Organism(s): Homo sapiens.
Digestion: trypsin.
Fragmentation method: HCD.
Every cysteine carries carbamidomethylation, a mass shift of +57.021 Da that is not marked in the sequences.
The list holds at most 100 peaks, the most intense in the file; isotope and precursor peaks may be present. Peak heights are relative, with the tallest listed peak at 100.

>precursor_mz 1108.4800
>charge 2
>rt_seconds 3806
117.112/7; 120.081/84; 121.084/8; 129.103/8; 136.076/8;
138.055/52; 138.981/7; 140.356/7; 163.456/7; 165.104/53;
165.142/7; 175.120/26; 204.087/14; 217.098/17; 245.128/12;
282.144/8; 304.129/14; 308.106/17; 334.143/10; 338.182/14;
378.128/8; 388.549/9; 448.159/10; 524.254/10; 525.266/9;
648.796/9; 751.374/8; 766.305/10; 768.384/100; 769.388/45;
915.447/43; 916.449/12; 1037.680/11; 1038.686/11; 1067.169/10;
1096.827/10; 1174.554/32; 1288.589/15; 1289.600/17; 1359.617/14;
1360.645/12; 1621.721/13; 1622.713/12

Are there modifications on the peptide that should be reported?
None to report.

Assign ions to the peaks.
120.081 [immonium F], 121.084 [immonium F isotope], 136.076 [immonium Y], 175.120 [y1], 245.128 [internal FP], 308.106 [b2], 338.182 [y2], 448.159 [b4-H2O], 524.254 [y3], 768.384 [y5], 769.388 [y5 isotope], 915.447 [y6], 916.449 [y6 isotope], 1174.554 [y8], 1288.589 [y9], 1289.600 [y9 isotope], 1359.617 [y10], 1621.721 [y12], 1622.713 [y12 isotope]

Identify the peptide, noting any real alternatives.
FCSAEDFANCVFPFWYR
Est. probability: 0.90

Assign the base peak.
The peak at m/z 768.384 is y5: the last 5 residues (PFWYR), charge 1+.